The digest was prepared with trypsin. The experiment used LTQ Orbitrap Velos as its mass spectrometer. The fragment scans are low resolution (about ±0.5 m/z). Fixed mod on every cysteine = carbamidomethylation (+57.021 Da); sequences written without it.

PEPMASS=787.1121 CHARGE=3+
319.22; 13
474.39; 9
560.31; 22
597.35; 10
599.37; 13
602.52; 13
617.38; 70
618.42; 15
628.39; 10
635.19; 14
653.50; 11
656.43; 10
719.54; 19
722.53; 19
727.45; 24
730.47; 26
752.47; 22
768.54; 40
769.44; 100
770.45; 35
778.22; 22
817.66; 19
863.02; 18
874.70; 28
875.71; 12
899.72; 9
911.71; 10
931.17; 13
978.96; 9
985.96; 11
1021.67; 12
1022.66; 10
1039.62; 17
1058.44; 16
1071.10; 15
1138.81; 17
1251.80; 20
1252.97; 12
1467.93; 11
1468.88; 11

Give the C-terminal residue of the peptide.
Residue: lysine (K).

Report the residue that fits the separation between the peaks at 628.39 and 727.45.
Gap of 99.06 observed, consistent with residue mass 99.07 for valine (V).

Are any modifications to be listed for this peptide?
No, there is none to report.

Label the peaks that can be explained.
y3 319.22
y6 560.31
y7 617.38
y8 730.47
y19++ 931.17
b6 628.39
b7 727.45
b9 911.71
b10 1039.62
b11 1138.81
b12 1251.80
b20++ 985.96
y7-H2O 599.37
y13-H2O++ 602.52
y22-H2O++ 1071.10
b17-H2O++ 863.02
y7 iso1 618.42
b12 iso1 1252.97

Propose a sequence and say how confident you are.
- SLNALEVALQVISFGSIGAVAATK 0.99

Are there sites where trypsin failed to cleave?
Missed cleavages: none.

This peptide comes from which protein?
Rieske domain-containing protein (POPTR_003G219000, A0A2K2BAS4, Populus trichocarpa), residues 460 to 483 (shared; other genes: 2).

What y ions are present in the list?
y3, y6, y7, y8 and y19.